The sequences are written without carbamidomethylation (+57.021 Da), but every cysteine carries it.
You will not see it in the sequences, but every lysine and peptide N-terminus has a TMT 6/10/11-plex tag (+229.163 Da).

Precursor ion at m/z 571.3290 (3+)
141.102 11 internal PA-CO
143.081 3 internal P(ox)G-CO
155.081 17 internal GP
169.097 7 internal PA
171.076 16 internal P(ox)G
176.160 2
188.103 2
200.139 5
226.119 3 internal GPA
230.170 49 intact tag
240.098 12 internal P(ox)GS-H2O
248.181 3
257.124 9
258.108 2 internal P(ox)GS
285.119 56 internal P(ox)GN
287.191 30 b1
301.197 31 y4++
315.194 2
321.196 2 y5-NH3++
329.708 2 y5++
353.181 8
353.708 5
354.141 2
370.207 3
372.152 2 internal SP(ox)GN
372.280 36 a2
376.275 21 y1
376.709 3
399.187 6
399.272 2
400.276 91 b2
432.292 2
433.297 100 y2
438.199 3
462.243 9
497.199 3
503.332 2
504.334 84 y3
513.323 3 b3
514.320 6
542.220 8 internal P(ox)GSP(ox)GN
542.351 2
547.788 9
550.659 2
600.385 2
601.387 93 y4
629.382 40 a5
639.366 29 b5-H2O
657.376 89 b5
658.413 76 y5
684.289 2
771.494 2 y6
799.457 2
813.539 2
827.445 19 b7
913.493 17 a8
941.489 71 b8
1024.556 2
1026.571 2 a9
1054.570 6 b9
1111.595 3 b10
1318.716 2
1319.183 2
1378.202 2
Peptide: GLP(ox)GSP(ox)GNIGPAGK (more likely than not, 75%); other (less likely, 25%)
Neutral mass: 1710.965 Da

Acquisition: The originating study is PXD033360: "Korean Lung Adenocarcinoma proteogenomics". Species sampled: Homo sapiens. Digested with trypsin. The spectra come from Q Exactive, and fragmentation was by HCD.